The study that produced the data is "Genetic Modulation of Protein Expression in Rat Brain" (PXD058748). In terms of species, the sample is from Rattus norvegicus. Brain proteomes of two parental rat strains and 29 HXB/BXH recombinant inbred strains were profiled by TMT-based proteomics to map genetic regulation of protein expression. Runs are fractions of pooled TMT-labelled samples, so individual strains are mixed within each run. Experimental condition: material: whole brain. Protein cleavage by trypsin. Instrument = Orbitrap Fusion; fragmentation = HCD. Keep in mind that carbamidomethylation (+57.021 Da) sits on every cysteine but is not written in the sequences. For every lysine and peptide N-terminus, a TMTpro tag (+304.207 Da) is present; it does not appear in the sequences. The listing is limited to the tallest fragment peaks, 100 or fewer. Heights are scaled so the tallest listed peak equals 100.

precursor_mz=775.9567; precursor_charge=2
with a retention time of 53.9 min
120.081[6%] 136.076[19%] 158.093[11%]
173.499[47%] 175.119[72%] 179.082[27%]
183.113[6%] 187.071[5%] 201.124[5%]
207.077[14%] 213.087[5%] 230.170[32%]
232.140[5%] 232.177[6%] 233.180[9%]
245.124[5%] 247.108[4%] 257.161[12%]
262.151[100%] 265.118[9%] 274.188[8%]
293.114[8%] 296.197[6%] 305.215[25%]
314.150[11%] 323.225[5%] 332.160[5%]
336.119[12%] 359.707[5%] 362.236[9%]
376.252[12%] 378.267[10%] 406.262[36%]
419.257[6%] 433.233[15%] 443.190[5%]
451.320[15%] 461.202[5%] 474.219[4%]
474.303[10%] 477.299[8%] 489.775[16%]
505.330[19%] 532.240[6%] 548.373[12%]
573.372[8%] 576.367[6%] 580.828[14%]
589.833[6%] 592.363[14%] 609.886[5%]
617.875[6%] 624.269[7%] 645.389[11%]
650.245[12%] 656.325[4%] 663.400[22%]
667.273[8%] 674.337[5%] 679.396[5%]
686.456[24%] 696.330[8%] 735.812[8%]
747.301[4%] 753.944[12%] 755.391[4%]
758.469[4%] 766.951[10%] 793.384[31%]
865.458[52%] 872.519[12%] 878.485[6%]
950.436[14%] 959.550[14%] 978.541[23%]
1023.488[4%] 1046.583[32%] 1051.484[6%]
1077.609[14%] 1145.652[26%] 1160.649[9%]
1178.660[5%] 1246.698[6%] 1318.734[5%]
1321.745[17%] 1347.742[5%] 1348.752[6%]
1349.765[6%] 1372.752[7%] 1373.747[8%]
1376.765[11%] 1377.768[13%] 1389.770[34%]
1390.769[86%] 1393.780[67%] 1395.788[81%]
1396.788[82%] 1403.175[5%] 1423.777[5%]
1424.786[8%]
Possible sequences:
  TVSSGELVTVVR: very strong
Modified residues: only the fixed ones
Calculated mass: 1549.9000 Da
Bonds covered: 10 of 11
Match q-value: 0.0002
From protein: Semaphorin 4C (Sema4c, A0A096MJS2)
Observed mass: 1549.899 Da
Stretches of unproven order: G5-E6
Assignments: {"y1-NH3": 158.093, "y1": 175.119, "y2-NH3": 257.161, "y2": 274.188, "tag ion": 305.215, "a1": 378.267, "b1": 406.262, "y4": 474.303, "b2": 505.330, "y5": 573.372, "b3": 592.363, "b4": 679.396, "y6": 686.456, "parent-H2O^2+": 766.951, "b6": 865.458, "y8": 872.519, "y9": 959.550, "b7": 978.541, "y10": 1046.583, "b8": 1077.609, "y11": 1145.652, "b9-H2O": 1160.649, "b9": 1178.660}